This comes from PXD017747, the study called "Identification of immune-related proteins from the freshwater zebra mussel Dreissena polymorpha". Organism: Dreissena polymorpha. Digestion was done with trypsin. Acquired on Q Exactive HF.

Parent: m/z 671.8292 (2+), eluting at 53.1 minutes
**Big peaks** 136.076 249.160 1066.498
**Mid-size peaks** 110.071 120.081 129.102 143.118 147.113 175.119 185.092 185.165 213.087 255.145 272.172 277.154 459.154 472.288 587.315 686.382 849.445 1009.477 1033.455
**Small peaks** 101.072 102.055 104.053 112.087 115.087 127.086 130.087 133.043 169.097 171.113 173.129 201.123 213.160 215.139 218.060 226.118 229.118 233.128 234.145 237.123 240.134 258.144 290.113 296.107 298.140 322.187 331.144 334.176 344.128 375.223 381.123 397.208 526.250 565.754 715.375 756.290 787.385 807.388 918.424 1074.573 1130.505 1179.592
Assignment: LVPDMDPAEVEK - 90%
Mods: none
Precursor mass error: -3.6 ppm
Share of listed intensity explained: 18%
Bond coverage: 6 of 11
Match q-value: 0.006
From protein: Peptidase M20 dimerisation domain-containing protein (DPMN_000796, A0A9D4RS62)
Position in protein: 341-352
Organism: Dreissena polymorpha
Neutral mass: 1341.644 Da
Interpreted peaks:
129.102 y1-H2O+
185.165 a2+
147.113 y1+
1033.455 y9+
918.424 y8+
130.087 y1-NH3+
565.754 y10++
1130.505 y10+
102.055 imm(E)
787.385 y7+
258.144 y2-H2O+
213.160 b2+
375.223 y3+
104.053 imm(M)